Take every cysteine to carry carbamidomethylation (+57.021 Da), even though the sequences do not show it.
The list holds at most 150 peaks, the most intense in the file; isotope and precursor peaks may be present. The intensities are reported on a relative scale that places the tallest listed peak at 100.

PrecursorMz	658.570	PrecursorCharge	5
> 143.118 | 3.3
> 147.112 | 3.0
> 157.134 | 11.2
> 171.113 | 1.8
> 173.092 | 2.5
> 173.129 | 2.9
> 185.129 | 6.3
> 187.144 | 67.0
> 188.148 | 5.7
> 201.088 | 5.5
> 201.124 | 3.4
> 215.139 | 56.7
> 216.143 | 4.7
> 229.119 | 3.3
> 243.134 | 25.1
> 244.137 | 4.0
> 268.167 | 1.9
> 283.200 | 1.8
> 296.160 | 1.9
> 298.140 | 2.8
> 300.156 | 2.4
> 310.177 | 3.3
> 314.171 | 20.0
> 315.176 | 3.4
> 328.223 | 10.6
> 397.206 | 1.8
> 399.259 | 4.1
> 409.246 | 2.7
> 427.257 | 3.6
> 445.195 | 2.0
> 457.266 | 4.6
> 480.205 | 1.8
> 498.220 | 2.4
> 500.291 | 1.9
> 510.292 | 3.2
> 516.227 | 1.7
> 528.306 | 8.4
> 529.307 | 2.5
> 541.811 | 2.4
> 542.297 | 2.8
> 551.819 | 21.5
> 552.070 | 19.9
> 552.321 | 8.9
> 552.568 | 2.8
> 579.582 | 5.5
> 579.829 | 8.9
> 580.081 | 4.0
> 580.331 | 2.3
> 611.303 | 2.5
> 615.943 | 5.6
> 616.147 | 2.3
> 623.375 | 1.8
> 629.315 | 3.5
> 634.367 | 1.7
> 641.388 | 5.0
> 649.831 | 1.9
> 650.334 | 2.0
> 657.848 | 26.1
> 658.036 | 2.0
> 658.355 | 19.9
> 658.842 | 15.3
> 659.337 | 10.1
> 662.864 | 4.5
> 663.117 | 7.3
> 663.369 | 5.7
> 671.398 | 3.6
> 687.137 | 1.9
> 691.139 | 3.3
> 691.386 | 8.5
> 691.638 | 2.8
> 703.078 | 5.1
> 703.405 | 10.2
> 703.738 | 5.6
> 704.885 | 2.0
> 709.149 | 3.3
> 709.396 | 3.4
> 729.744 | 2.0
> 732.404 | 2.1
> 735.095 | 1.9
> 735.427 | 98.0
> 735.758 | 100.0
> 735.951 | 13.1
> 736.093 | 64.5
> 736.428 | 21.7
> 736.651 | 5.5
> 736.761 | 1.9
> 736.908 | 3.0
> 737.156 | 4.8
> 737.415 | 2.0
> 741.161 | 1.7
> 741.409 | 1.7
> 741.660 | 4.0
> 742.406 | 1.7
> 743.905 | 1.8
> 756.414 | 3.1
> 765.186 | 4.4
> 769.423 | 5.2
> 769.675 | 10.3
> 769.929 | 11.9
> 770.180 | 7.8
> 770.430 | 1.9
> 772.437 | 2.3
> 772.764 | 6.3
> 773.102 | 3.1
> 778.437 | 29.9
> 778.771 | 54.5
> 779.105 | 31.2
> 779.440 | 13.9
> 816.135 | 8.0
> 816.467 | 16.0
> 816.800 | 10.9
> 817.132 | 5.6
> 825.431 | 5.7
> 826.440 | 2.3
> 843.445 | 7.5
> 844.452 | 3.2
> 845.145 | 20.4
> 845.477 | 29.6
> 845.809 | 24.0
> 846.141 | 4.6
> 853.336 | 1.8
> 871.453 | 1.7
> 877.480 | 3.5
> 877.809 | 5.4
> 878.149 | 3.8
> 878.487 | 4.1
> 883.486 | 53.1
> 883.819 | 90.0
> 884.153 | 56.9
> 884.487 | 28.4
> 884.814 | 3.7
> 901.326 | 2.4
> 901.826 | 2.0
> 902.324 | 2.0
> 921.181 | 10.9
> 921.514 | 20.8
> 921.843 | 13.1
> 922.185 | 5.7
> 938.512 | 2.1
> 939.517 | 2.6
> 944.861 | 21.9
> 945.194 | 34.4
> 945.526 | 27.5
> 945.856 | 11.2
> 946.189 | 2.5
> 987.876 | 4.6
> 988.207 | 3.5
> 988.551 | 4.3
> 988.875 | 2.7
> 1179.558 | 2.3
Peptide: TLLEAIDSIEPPARPTDKPLRLPLQDVYK (prob. 99%)
Mods: none; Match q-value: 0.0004; Measured neutral mass: 3287.814 Da; Residues whose order the peaks leave open: T1-L2, P12-K18, P19-D26
Fragment assignments: 147.112 = y1, 310.177 = y2, 409.246 = y3, 671.398 = y11 2+, 703.078 = y18 3+, 735.427 = y19 3+, 778.437 = y20 3+, 816.135 = y21 3+, 845.145 = y22 3+, 883.486 = y23 3+, 921.181 = y24 3+, 944.861 = y25 3+, 987.876 = y26 3+, 215.139 = b2, 328.223 = b3, 457.266 = b4, 528.306 = b5, 641.388 = b6, 756.414 = b7, 843.445 = b8, 510.292 = b5-H2O, 623.375 = b6-H2O, 825.431 = b8-H2O, 938.512 = b9-H2O, 187.144 = a2, 157.134 = int AI-CO, 173.092 = int EA-CO, 173.129 = int SI-CO, 185.129 = int AI, 201.088 = int EA, 201.124 = int SI, 229.119 = int ID, 243.134 = int LE, 296.160 = int LEA-H2O, 300.156 = int AID, 314.171 = int LEA, 427.257 = int LLEA, 445.195 = int DSIE, 188.148 = a2 13C, 216.143 = b2 13C, 244.137 = int LE 13C, 315.176 = int LEA 13C, 529.307 = b5 13C, 735.758 = y19 3+ 13C, 736.093 = y19 3+ 13C2, 736.428 = y19 3+ 13C3, 778.771 = y20 3+ 13C, 779.105 = y20 3+ 13C2, 779.440 = y20 3+ 13C3, 816.467 = y21 3+ 13C, 816.800 = y21 3+ 13C2, 817.132 = y21 3+ 13C3, 826.440 = b8-H2O 13C, 844.452 = b8 13C, 845.477 = y22 3+ 13C, 845.809 = y22 3+ 13C2, 846.141 = y22 3+ 13C3, 883.819 = y23 3+ 13C, 884.153 = y23 3+ 13C2, 884.487 = y23 3+ 13C3, 921.514 = y24 3+ 13C, 921.843 = y24 3+ 13C2, 922.185 = y24 3+ 13C3, 945.194 = y25 3+ 13C, 945.526 = y25 3+ 13C2, 945.856 = y25 3+ 13C3, 988.207 = y26 3+ 13C

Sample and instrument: The sample comes from Schizosaccharomyces pombe. Protease: trypsin. Precursors were fragmented using HCD; instrument: LTQ Orbitrap Elite.